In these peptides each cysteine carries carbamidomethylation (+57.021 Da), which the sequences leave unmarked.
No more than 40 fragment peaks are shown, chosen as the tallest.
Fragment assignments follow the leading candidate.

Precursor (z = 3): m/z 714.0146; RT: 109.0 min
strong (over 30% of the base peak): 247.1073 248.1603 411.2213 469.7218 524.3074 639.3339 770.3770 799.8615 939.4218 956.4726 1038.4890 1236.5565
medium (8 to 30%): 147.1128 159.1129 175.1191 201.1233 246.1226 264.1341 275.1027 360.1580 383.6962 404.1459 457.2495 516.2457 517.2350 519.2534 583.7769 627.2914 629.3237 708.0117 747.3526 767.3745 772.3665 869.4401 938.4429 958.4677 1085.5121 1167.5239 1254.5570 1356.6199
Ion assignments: 147.11 is y1, 248.16 is y2, 411.22 is y3, 524.31 is y4, 639.33 is y5, 770.38 is y6, 869.44 is y7, 956.47 is y8, 1085.51 is y9, 1356.62 is y12, 747.35 is y13++, 275.10 is b2-NH3, 404.15 is b3-NH3, 516.25 is b4-H2O, 517.24 is b4-NH3, 629.32 is b5-H2O, 767.37 is b6-NH3, 383.70 is b6-H2O++, 938.44 is b8-H2O, 939.42 is b8-NH3, 469.72 is b8-H2O++, 1038.49 is b9-NH3, 519.25 is b9-H2O++, 1167.52 is b10-NH3, 583.78 is b10-H2O++, 1254.56 is b11-NH3, 627.29 is b11-H2O++, 799.86 is b14-H2O++, 264.13 is a2, 708.01 is p-H2O+++, 360.16 is internal MDL
Top candidate: QYEILHGDVESVMDLYTK
ID confidence: firm
Calculated monoisotopic mass: 2139.0194 Da | Mass error: +1.2 ppm | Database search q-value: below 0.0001 | Residues the ladder does not order: Q1-L5, G7-V9

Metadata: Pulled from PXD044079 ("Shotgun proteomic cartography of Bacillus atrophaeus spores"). Source organism: Bacillus atrophaeus ATCC 9372. Experimental condition: strain: ATCC 9372; material: spores; extract: SDS-PAGE single band, trypsin digest. Digested with trypsin. Measured on Q Exactive HF.